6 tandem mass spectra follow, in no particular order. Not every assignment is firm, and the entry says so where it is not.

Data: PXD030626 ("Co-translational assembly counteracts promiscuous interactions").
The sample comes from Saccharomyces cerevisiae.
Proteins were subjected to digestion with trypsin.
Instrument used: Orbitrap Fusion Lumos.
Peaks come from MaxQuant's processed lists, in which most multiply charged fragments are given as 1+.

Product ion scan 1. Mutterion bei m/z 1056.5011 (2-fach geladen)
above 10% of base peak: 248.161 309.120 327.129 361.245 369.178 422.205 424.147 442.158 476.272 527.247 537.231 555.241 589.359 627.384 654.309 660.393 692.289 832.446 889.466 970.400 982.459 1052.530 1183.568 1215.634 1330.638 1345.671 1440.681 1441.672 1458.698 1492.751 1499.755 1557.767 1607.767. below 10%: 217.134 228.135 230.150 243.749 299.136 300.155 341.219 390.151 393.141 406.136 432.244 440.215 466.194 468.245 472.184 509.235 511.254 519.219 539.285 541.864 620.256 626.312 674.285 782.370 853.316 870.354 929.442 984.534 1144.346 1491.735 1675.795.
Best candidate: D(-18.01)ADGTLVQFMYGGDAIDITK (confidence 0.30) / DAD(-18.01)GTLVQFMYGGDAIDITK (confidence 0.30) / DADGT(-18.01)LVQFMYGGDAIDITK (confidence 0.30)
Too few site-determining ions to place the modification firmly.
Measured neutral mass: 2110.988 Da
Fragment assignments for the first candidate: 228.14: int(VQ), 230.15: y2-H2O+, 248.16: y2+, 300.16: int(DAI), 341.22: int(LVQ), 361.25: y3+, 393.14: int(YGGD), 424.15: b5-H2O+, 442.16: b5+, 476.27: y4+, 527.25: a6+, 537.23: b6-H2O+, 555.24: b6+, 589.36: y5+, 626.31: a7+, 654.31: b7+, 660.39: y6+, 782.37: b8+, 832.45: y8+, 889.47: y9+, 929.44: b9+, 1052.53: y10+, 1183.57: y11+, 1330.64: y12+, 1440.68: y13-H2O+, 1441.67: y13-NH3+, 1458.70: y13+, 1557.77: y14+

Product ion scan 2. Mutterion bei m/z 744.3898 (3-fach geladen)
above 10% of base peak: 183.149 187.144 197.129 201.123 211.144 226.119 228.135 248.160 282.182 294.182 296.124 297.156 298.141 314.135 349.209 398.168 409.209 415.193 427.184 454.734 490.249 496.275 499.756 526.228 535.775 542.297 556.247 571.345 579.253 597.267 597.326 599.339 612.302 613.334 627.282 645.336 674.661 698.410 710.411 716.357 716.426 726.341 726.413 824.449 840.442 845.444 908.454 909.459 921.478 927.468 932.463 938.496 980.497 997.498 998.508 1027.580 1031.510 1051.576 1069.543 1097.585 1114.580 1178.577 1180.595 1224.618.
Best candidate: KLDEIVM(+15.99)EGFLNNLTFTTK at M+2 (confidence 0.99)
Calculated mass: 2228.1399 Da
Backbone bonds with an ion: 12 of 18
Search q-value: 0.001
Measured neutral mass: 2230.148 Da (M+2 peak)
Order not fixed by the main ion series: K1-I5, E8-G9, T18-K19
Fragment assignments: 248.16: y2+, 349.21: y3+, 496.28: y4+, 571.35: a5+, 597.33: y5+, 599.34: b5+, 698.41: b6+, 710.41: y6+, 824.45: y7+, 845.44: b7+, 932.46: b16-NH3++, 938.50: y8+, 1031.51: b9+, 1051.58: y9+, 1114.58: b10-CH4SO+, 1178.58: b10+

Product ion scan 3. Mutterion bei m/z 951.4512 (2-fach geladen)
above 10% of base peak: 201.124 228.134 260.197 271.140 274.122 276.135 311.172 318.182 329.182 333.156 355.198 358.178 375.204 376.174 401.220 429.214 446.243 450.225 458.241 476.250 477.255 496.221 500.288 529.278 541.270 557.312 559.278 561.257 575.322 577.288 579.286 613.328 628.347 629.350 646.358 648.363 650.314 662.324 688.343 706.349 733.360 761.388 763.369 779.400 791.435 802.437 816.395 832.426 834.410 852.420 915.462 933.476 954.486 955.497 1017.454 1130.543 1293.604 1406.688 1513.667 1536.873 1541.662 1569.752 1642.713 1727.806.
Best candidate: GFQYLYLTSEGMETLK, carrying a sodium ion in place of a proton (+21.982 Da) at an undetermined site (confidence 0.40) / another sequence or form (confidence 0.60)
Measured neutral mass: 1900.888 Da
Fragment assignments: 260.20: y2+, 333.16: b3+, 496.22: b4+, 1017.45: y9+, 1130.54: y10+, 1293.60: y11+, 1406.69: y12+, 1513.67: a13+, 1541.66: b13+, 1569.75: y13+, 1642.71: b14+

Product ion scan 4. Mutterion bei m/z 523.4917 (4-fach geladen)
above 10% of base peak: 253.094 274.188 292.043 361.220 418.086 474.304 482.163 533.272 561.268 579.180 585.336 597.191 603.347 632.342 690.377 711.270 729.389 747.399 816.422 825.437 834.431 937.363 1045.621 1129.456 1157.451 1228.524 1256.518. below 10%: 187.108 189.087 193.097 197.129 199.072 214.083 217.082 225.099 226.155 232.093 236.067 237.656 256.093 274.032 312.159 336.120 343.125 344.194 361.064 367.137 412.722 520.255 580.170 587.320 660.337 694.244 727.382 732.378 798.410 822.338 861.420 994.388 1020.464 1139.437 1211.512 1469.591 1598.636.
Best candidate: DHNDDPKDGYVSGSEISVR at M+1 (confidence 0.99)
Calculated mass: 2088.9348 Da
Backbone bonds with an ion: 16 of 18
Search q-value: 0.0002
Measured neutral mass: 2089.938 Da (M+1 peak)
Order not fixed by the main ion series: D1-H2, V18-R19
Fragment assignments: 187.11: int(VS), 189.09: int(SE-CO), 199.07: int(SE-H2O), 214.08: int(SGS-H2O), 217.08: int(SE), 225.10: a2+, 226.16: int(PK), 232.09: int(SGS), 237.66: y4++, 253.09: b2+, 274.19: y2+, 336.12: int(DGY), 344.19: y3-NH3+, 361.22: y3+, 367.14: b3+, 474.30: y4+, 482.16: b4+, 561.27: int(PKDGY), 579.18: b5-H2O+, 580.17: b5-NH3+, 585.34: y5-H2O+, 597.19: b5+, 603.35: y5+, 660.34: int(PKDGYV), 690.38: y6+, 694.24: b6+, 729.39: y7-H2O+, 747.40: y7+, 816.42: y8-H2O+, 822.34: b7+, 834.43: y8+, 937.36: b8+, 994.39: b9+, 1129.46: a10+, 1139.44: b10-H2O+, 1157.45: b10+, 1228.52: a11+, 1256.52: b11+, 1469.59: b14-H2O+, 1598.64: b15-H2O+

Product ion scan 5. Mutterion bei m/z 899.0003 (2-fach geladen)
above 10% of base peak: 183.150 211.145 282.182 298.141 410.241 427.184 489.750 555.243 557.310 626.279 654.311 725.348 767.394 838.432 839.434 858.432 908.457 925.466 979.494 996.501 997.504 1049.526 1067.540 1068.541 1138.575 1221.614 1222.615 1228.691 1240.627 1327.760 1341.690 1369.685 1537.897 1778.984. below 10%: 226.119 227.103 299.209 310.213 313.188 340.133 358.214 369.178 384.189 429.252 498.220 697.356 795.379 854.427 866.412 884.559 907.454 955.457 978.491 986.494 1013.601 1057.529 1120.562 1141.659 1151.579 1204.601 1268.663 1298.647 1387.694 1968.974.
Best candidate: QMPLVSQENGIVQLLK (confidence 0.85) / another sequence or form (confidence 0.15)
Calculated mass: 1795.9866 Da
Backbone bonds with an ion: 6 of 15
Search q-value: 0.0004
Measured neutral mass: 1795.986 Da
Order not fixed by the main ion series: Q1-M2, P3-L4, N9-K16
Fragment assignments: 340.13: b3-NH3+, 884.56: y8+, 1013.60: y9+, 1141.66: y10+, 1228.69: y11+, 1327.76: y12+, 1537.90: y14+

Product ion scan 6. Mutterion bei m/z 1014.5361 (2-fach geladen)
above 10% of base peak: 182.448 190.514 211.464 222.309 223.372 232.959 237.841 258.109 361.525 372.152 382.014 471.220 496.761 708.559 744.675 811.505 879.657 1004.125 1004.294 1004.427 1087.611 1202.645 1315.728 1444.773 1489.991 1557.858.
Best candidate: (+27.99)-TGANVIEIDFEPLLELAR (confidence 0.40) / another sequence or form (confidence 0.60)
Measured neutral mass: 2027.058 Da
Fragment assignments: 258.11: b3+, 372.15: b4+, 471.22: b5+, 811.51: y7+, 1087.61: y9+, 1202.65: y10+, 1315.73: y11+, 1444.77: y12+, 1557.86: y13+